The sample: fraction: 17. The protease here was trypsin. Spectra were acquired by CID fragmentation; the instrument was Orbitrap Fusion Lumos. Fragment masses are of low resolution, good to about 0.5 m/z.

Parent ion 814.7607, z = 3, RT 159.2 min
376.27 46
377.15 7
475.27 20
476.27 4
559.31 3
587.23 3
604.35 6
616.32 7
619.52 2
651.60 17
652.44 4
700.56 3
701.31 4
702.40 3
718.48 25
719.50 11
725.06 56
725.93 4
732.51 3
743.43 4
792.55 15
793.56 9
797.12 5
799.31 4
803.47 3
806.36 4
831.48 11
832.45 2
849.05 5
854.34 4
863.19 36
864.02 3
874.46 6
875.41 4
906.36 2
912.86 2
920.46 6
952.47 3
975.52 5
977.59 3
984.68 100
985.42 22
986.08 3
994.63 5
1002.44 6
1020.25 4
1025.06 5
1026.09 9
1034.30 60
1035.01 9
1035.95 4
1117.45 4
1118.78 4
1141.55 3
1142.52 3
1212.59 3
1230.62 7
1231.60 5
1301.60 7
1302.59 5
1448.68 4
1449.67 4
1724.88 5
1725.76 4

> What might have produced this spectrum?
[+229.1629]-EALEAMQDLAM[+15.9949]YINEVK[+229.1629] (0.99)

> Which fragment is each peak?
376.27 (y1), 377.15 (y1 iso1), 475.27 (y2), 476.27 (y2 iso1), 559.31 (b8^2+), 604.35 (y3), 651.60 (b10^2+), 718.48 (y4), 719.50 (y4 iso1), 725.06 (b11^2+), 743.43 (b5), 806.36 (b12^2+), 831.48 (y5), 832.45 (y5 iso1), 863.19 (b13^2+), 874.46 (b6), 875.41 (b6 iso1), 975.52 (b15-18^2+), 977.59 (y6-17), 984.68 (b15^2+), 985.42 (b7-17), 994.63 (y6), 1002.44 (b7), 1025.06 (b16-18^2+), 1034.30 (b16^2+), 1117.45 (b8), 1141.55 (y7), 1230.62 (b9), 1231.60 (b9 iso1), 1301.60 (b10), 1302.59 (b10 iso1), 1448.68 (b11), 1449.67 (b11 iso1), 1724.88 (b13), 1725.76 (b13 iso1)

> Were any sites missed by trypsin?
None.

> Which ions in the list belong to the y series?
y1, y2, y3, y4, y5, y6 and y7.

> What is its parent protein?
Guanine nucleotide exchange factor VAV2 (VAV2, P52735), residues 361 to 377.

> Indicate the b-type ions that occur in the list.
b5, b6, b7, b8, b9, b10, b11, b12, b13, b15 and b16.